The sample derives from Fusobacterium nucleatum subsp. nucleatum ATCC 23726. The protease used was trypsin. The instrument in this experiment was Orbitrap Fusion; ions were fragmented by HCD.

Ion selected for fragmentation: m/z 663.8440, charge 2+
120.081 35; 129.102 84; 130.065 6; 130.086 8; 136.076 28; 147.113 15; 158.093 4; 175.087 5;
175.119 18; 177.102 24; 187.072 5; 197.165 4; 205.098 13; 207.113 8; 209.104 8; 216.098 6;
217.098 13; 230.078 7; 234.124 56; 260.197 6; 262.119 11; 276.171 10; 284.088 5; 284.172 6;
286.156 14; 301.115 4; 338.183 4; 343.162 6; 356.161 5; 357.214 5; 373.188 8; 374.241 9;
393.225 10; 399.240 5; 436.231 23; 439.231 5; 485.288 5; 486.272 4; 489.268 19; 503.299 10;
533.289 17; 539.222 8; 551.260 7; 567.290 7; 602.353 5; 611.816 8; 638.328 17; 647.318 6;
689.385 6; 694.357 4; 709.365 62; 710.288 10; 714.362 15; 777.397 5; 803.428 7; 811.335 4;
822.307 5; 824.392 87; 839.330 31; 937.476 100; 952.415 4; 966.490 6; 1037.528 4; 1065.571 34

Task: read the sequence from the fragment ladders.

Given a precursor m/z of 663.8440 and a charge of 2+, the neutral mass equals 1325.673 Da.

y ladder from the C-terminus, baseline water + proton = 19.018:
y1 175.119: +156.101 = R
y2 338.183: +163.064 = Y
y3 439.231: +101.048 = T
y4 567.290: +128.059 = Q
y5 638.328: +71.038 = A
y6 709.365: +71.037 = A
y7 824.392: +115.027 = D
y8 937.476: +113.084 = L/I
y9 1065.571: +128.095 = K
Last y ion to whole peptide (MH+): 261.11 = a gap (could be F + N, in either order)

b ladder as read from the N-terminus, with a proton (1.007) as the base:
b2 262.119: +261.112 = a gap (could be F + N, in either order)
b4 503.299: +241.180 = a gap (could be K + L/I, in either order)

Combined: (261.112 Da)KLDAAQTYR. These steps give only the mass of each gap. Mass does not tell L from I, so L stands for either.

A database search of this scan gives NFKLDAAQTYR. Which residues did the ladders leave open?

261.112: NF, 261.111 by calculation
The peptide's calculated mass is 1325.673 Da.

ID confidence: high
Ion assignments:
| m/z | ion |
|---|---|
| 120.08 | F immonium |
| 136.08 | Y immonium |
| 158.09 | y(1)-NH3 |
| 175.12 | y(1) |
| 187.07 | int(DA) |
| 234.12 | a(2) |
| 262.12 | b(2) |
| 276.17 | int(FK) |
| 338.18 | y(2) |
| 357.21 | int(KLD) |
| 373.19 | b(3)-NH3 |
| 439.23 | y(3) |
| 485.29 | b(4)-H2O |
| 486.27 | b(4)-NH3 |
| 503.30 | b(4) |
| 533.29 | y(9)^2 |
| 567.29 | y(4) |
| 638.33 | y(5) |
| 709.37 | y(6) |
| 824.39 | y(7) |
| 937.48 | y(8) |
| 1065.57 | y(9) |